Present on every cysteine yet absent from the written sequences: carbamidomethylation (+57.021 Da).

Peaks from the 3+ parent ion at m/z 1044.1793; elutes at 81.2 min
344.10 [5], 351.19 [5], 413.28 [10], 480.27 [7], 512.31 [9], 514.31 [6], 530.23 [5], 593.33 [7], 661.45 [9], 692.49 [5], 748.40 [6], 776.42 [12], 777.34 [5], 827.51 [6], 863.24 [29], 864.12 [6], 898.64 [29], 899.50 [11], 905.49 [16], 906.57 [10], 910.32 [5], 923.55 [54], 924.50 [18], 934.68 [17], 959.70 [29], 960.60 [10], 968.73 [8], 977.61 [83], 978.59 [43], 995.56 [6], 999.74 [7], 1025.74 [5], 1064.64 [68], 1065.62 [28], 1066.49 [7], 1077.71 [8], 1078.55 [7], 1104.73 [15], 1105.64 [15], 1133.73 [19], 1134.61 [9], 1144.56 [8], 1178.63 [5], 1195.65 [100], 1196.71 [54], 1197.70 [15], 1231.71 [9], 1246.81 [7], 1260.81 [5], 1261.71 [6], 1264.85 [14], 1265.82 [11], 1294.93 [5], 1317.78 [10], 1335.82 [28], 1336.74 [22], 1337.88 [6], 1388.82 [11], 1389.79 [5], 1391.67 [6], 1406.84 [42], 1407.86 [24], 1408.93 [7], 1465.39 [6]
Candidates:
1) IDALTFDFPIMAAPMDSVMSPSTVIEFGK, almost certain, 99%
Modifications: none
Chemical formula: C142H220N30O43S3
Calculated mass: 3129.5113 Da
Precursor error: +1.5 ppm
Bonds covered: 16 of 28
Ions assigned:
351.19: y3
413.28: b4
480.27: y4
514.31: b5
593.33: y5
661.45: b6
692.49: y6
776.42: b7
777.34: b7 isotope
863.24: y16++
898.64: y17++
905.49: b8-H2O
906.57: b8-H2O isotope
923.55: b8
924.50: b8 isotope
959.70: b18-H2O++ or y9-H2O
968.73: b18++
977.61: y9
978.59: y9 isotope
999.74: y19++
1064.64: y10
1065.62: y10 isotope
1077.71: b20++
1104.73: y21++
1105.64: a10
1133.73: b10
1134.61: b10 isotope
1195.65: y11
1196.71: y11 isotope
1260.81: b24-H2O++
1264.85: b11
1265.82: b11 isotope
1317.78: b12-H2O
1335.82: b12
1336.74: b12 isotope
1388.82: b13-H2O
1389.79: b13-H2O isotope
1406.84: b13
1407.86: b13 isotope

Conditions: The sample derives from Cutibacterium granulosum DSM 20700. The sample was digested using trypsin. Which instrument and fragmentation? Orbitrap Fusion Lumos and CID. The fragment scans are low resolution (about ±0.5 m/z).